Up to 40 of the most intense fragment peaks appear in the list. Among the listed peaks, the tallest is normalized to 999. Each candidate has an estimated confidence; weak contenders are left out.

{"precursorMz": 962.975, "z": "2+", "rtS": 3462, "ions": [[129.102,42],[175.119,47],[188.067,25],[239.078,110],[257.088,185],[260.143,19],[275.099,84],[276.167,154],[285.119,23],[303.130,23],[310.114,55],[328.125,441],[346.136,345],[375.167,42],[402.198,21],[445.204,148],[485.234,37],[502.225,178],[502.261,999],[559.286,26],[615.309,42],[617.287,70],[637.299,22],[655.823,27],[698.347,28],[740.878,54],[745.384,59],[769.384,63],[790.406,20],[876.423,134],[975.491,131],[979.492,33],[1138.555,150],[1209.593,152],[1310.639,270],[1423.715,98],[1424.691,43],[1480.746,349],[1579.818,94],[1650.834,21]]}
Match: [+43.0058]-GSSAVGLTAYVMKDPETR, confident, 99%
Modified residues: carbamylation on the N-terminus
Taxon: Homo sapiens
Order not shown by the fragments: G1-S2, P15-E16
Ions assigned: 175.119 = y1, 276.167 = y2, 502.261 = y4, 617.287 = y5, 745.384 = y6, 876.423 = y7, 975.491 = y8, 1138.555 = y9, 1209.593 = y10, 1310.639 = y11, 655.823 = y11^2, 1480.746 = y13, 740.878 = y13^2, 1579.818 = y14, 790.406 = y14^2, 188.067 = b2, 275.099 = b3, 346.136 = b4, 445.204 = b5, 502.225 = b6, 615.309 = b7, 485.234 = y4-NH3, 257.088 = b3-H2O, 328.125 = b4-H2O, 698.347 = b8-H2O, 769.384 = b9-H2O, 260.143 = internal MK, 375.167 = internal MKD

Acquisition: The origin of the sample is Homo sapiens. Conditions of this sample: clinical group: histologically normal; time: fetal; material: ovary; extract: basic reversed-phase peptide fractionation; method: basic reversed-phase fractionation, LTQ Orbitrap Elite; fraction: 23. The digesting enzyme was trypsin. The method of fragmentation was HCD.